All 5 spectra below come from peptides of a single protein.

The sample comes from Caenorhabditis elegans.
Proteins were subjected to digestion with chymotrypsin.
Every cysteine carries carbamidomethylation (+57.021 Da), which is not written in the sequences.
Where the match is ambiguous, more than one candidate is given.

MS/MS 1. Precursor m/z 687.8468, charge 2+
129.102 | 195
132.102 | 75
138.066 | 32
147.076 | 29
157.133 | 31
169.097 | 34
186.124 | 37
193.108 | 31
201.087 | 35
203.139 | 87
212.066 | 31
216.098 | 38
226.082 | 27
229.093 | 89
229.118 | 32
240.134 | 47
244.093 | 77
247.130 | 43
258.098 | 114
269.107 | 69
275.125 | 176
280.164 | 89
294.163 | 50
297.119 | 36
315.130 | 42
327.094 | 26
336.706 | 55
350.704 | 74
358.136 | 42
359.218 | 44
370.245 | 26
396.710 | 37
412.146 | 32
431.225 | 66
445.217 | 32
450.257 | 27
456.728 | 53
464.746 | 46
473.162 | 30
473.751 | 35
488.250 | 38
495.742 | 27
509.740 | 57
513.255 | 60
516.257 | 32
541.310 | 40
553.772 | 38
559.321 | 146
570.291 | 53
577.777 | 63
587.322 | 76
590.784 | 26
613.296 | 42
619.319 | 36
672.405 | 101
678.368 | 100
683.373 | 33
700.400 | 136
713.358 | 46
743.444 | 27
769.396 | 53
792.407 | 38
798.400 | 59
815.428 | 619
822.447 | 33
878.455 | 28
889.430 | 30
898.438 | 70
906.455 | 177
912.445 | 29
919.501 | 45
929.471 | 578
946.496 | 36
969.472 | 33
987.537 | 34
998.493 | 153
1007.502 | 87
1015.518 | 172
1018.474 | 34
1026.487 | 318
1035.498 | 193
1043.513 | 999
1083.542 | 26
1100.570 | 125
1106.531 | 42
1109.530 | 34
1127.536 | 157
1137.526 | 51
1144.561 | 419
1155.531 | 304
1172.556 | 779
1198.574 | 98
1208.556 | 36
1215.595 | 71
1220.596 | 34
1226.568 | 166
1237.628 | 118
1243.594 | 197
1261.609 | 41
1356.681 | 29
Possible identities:
* HHRGVLDNNEAL (prob. 0.99)
Annotation: 132.102 = y1, 201.087 = internal EA, 203.139 = y2, 216.098 = internal NE-CO, 226.082 = internal NE-H2O, 229.093 = internal NN, 229.118 = internal LD, 244.093 = internal NE, 247.130 = a2, 275.125 = b2, 297.119 = internal NEA-H2O, 315.130 = internal NEA, 350.704 = b6++, 358.136 = internal NNE, 431.225 = b3, 450.257 = internal HRGV, 456.728 = b8-NH3++, 473.162 = internal DNNE, 488.250 = b4, 513.255 = b9-H2O++, 559.321 = a5, 570.291 = b5-NH3, 577.777 = b10-H2O++, 587.322 = b5, 613.296 = b11-H2O++, 619.319 = y11++, 672.405 = a6, 683.373 = b6-NH3, 700.400 = b6, 798.400 = b7-NH3, 815.428 = b7, 912.445 = b8-NH3, 929.471 = b8, 1015.518 = a9, 1026.487 = b9-NH3, 1043.513 = b9, 1083.542 = y10-NH3, 1100.570 = y10, 1144.561 = a10, 1155.531 = b10-NH3, 1172.556 = b10, 1215.595 = a11, 1220.596 = y11-NH3, 1226.568 = b11-NH3, 1237.628 = y11, 1243.594 = b11

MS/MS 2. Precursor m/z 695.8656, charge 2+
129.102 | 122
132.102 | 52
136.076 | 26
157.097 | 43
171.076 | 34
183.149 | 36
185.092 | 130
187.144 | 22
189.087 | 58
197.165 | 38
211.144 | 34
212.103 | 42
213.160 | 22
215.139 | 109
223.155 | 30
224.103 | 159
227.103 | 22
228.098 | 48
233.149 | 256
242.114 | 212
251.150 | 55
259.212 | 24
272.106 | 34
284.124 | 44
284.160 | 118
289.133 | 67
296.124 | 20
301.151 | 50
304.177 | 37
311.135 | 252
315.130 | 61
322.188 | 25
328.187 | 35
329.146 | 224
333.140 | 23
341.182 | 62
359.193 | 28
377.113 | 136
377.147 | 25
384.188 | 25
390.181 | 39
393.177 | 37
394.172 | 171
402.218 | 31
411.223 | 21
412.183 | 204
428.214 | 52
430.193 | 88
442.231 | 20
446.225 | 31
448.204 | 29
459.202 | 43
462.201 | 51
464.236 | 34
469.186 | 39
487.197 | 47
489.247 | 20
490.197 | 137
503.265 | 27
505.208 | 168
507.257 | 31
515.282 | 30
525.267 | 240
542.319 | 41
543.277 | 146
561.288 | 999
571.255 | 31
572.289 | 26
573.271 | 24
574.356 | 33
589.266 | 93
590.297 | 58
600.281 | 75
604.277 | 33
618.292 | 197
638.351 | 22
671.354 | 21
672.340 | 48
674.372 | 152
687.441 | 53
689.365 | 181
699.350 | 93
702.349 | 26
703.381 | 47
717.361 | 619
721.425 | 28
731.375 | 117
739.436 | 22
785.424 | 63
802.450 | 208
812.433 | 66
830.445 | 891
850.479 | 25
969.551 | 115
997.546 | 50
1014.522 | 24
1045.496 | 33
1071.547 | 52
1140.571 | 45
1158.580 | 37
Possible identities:
* KCTDLVIPSGSTL (prob. 0.99)
Annotation: 132.102 = y1, 157.097 = internal PS-CO, 171.076 = internal ST-H2O, 183.149 = internal IP-CO, 185.092 = internal PS, 189.087 = internal ST, 211.144 = internal IP, 213.160 = internal LV, 215.139 = y2-H2O, 224.103 = internal PSG-H2O, 233.149 = y2, 242.114 = internal PSG, 272.106 = b2-NH3, 289.133 = b2, 328.187 = internal DLV, 329.146 = internal PSGS, 333.140 = internal SGST, 359.193 = y4-H2O, 377.113 = internal CTD, 390.181 = b3, 430.193 = internal PSGST, 446.225 = y5-H2O, 464.236 = y5, 487.197 = b4-H2O, 490.197 = internal CTDL, 505.208 = b4, 543.277 = y6-H2O, 561.288 = y6, 590.297 = a5, 600.281 = b5-H2O, 618.292 = b5, 674.372 = y7, 689.365 = a6, 699.350 = b6-H2O, 717.361 = b6, 802.450 = a7, 812.433 = b7-H2O, 830.445 = b7, 1014.522 = b9, 1071.547 = b10, 1140.571 = b11-H2O, 1158.580 = b11

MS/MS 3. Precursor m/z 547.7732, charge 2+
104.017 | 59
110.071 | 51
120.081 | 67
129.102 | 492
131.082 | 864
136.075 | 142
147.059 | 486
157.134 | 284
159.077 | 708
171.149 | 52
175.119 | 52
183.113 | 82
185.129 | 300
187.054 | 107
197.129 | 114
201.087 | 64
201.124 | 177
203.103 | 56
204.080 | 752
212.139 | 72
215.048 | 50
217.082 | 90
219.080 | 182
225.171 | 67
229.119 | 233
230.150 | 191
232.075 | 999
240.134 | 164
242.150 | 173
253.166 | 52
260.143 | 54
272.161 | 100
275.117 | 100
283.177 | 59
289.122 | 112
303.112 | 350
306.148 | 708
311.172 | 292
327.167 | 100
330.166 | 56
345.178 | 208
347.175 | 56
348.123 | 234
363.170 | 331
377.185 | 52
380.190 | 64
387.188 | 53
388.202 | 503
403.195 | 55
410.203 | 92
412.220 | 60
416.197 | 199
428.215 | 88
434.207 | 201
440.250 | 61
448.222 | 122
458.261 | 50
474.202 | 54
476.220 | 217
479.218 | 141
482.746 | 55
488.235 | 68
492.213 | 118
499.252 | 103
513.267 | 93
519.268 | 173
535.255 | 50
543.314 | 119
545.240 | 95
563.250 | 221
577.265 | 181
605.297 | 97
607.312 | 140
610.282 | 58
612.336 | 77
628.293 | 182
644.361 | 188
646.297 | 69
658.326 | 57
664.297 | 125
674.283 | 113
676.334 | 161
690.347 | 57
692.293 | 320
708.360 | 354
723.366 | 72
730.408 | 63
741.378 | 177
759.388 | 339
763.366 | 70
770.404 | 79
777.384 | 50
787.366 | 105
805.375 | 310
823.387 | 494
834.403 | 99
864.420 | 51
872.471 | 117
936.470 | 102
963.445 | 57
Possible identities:
* SAIDTKM(ox)AEL (prob. 0.99)
Annotation: 131.082 = a2, 159.077 = b2, 272.161 = b3, 327.167 = internal DTK-H2O, 330.166 = internal IDT, 345.178 = internal DTK, 347.175 = internal KM(ox)A, 348.123 = internal M(ox)AE, 377.185 = internal TKM(ox), 387.188 = b4, 403.195 = y7-H2O++, 448.222 = internal TKM(ox)A, 458.261 = internal IDTK, 476.220 = internal KM(ox)AE, 479.218 = y4, 488.235 = b5, 492.213 = internal DTKM(ox), 543.314 = y5-CH4SO, 607.312 = y5, 644.361 = y6-CH4SO, 690.347 = y6-H2O, 708.360 = y6, 759.388 = y7-CH4SO, 763.366 = b7, 770.404 = b8-CH4SO, 805.375 = y7-H2O, 823.387 = y7, 834.403 = b8, 872.471 = y8-CH4SO, 936.470 = y8, 963.445 = b9

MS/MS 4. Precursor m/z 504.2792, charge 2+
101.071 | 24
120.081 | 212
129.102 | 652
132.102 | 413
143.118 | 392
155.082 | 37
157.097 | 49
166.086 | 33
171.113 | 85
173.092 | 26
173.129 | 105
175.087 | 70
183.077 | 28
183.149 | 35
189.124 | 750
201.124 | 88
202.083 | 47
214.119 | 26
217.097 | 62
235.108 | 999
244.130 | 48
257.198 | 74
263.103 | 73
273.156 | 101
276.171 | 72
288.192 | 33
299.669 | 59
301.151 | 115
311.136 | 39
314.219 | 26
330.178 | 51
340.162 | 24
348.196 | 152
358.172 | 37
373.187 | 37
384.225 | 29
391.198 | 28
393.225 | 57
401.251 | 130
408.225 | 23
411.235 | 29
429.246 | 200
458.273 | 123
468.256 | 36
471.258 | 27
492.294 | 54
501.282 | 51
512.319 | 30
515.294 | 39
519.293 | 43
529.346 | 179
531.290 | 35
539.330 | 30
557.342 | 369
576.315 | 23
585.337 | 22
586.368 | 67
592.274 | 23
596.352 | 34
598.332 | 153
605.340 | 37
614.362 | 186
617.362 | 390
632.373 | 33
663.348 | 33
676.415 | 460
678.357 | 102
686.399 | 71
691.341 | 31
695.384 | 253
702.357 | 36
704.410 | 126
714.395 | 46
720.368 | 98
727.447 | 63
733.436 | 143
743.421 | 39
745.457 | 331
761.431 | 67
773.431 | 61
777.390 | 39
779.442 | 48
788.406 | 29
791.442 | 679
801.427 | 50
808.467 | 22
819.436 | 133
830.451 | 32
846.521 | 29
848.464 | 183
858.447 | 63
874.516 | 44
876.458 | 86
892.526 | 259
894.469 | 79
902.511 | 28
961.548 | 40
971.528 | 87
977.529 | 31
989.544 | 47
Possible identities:
* DFKKSGGVGL (prob. 0.99)
Annotation: 120.081 = imm. F, 132.102 = y1, 171.113 = y2-H2O, 189.124 = y2, 202.083 = internal SGG, 214.119 = internal GGV, 235.108 = a2, 263.103 = b2, 273.156 = internal KSG, 288.192 = y3, 301.151 = internal SGGV, 330.178 = internal KSGG, 373.187 = b3-H2O, 391.198 = b3, 401.251 = internal KKSG, 471.258 = y6-H2O, 501.282 = b4-H2O, 519.293 = b4, 617.362 = y7, 663.348 = b6, 702.357 = b7-H2O, 720.368 = b7, 727.447 = y8-H2O, 745.457 = y8, 791.442 = a8, 801.427 = b8-H2O, 819.436 = b8, 848.464 = a9, 858.447 = b9-H2O, 874.516 = y9-H2O, 876.458 = b9, 892.526 = y9

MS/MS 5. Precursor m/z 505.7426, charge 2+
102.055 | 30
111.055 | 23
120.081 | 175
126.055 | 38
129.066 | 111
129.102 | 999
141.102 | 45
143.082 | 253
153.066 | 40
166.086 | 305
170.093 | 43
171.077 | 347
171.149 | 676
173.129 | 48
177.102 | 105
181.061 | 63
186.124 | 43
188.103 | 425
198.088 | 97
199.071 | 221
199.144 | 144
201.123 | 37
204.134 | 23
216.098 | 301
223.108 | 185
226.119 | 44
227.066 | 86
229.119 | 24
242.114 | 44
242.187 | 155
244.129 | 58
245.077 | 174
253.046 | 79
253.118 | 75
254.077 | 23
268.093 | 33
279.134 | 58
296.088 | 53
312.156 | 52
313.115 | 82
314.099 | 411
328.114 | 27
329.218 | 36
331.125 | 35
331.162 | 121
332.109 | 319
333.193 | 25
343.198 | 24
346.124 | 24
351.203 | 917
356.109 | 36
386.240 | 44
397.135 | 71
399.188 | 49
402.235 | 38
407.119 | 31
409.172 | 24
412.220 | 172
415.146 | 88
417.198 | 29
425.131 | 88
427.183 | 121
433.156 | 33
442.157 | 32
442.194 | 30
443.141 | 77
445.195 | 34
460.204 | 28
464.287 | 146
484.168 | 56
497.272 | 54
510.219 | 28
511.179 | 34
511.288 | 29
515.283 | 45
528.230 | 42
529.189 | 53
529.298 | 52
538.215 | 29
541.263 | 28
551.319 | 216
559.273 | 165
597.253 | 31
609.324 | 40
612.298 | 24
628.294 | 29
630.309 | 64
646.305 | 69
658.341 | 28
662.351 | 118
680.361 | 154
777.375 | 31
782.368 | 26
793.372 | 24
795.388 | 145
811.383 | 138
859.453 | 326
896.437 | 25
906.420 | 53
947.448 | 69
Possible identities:
* NTDESIKGF (prob. 0.99)
Annotation: 102.055 = imm. E, 120.081 = imm. F, 166.086 = y1, 188.103 = a2, 198.088 = b2-H2O, 199.071 = b2-NH3, 216.098 = b2, 223.108 = y2, 313.115 = b3-H2O, 314.099 = b3-NH3, 328.114 = internal TDE-H2O, 329.218 = internal SIK, 331.125 = b3, 332.109 = internal DES, 333.193 = y3-H2O, 346.124 = internal TDE, 351.203 = y3, 386.240 = internal SIKG, 433.156 = internal TDES, 442.157 = b4-H2O, 443.141 = b4-NH3, 445.195 = internal DESI, 464.287 = y4, 529.189 = b5-H2O, 551.319 = y5, 662.351 = y6-H2O, 680.361 = y6, 777.375 = y7-H2O, 795.388 = y7, 896.437 = y8

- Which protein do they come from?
  Isocitrate dehydrogenase [NADP] (idh-2, O17643).

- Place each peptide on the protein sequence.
  KCTDLVIPSGSTL (163-175), DFKKSGGVGL (193-202), NTDESIKGF (206-214), HHRGVLDNNEAL (363-374), SAIDTKMAEL (422-431).

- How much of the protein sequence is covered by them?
  They cover 54 of 435 residues (12%).